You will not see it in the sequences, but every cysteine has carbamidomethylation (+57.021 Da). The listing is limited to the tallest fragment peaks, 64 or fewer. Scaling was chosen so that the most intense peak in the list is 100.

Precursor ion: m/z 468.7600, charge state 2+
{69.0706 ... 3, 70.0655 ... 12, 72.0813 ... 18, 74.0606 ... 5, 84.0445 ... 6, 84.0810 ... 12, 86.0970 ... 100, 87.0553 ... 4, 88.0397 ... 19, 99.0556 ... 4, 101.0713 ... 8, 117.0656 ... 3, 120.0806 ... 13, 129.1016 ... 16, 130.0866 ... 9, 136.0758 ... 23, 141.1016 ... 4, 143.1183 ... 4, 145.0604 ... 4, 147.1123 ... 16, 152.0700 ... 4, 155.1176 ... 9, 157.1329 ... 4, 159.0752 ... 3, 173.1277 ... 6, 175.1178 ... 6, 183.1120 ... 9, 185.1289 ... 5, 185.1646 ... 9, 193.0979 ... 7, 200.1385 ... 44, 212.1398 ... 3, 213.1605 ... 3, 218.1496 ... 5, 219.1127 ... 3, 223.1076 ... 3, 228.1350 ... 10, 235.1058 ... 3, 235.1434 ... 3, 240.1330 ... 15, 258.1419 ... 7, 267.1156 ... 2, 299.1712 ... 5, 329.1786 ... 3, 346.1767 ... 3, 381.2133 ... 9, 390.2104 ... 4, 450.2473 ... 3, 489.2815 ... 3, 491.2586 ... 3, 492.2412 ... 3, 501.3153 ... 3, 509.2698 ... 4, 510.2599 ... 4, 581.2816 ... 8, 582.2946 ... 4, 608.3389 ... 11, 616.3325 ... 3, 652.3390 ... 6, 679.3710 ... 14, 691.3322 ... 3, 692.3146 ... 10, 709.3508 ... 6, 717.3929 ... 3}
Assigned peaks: y1 +K 147.11 | y2 +A 218.15 | y3 +Y 381.21 | y4 +Q 509.27 | y5 +V 608.34 | y6 +A 679.37 | b2 +GS 145.06 | b3 +L 258.14 | b4 +A 329.18 | y1-H2O 129.10 | y1-NH3 130.09 | y2-H2O 200.14 | y4-H2O 491.26 | y4-NH3 492.24 | b3-H2O 240.13 | a2 117.07 | int. LA-CO 157.13 | int. LA 185.13 | int. VQ 228.14 | int. YA 235.11 | int. AVQ 299.17 | Imm-V 72.08 | Imm-Q-NH3 84.04 | Imm-K-NH3 84.08 | Imm-L/I 86.10 | Imm-Q 101.07 | Imm-Y 136.08
Best match: GSLAVQYAK
Assignment confidence: secure
PTMs: none | Chemical formula: C42H69N11O13 | Calculated mass: 935.5076 Da | Error: -2.3 ppm | Termini: one end was not made by the enzyme | Stretches of unproven order: G1-S2

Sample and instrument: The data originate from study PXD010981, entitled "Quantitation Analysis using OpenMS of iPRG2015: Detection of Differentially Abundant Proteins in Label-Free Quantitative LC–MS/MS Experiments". Sample species: Saccharomyces cerevisiae. The sample: strain: S288c (ATCC 204508); material: tryptic digest of whole cells with spiked-in protein digests; spike-in mixture: sample 1. Peptides were produced with trypsin as the protease. Which instrument and fragmentation? Q Exactive and HCD.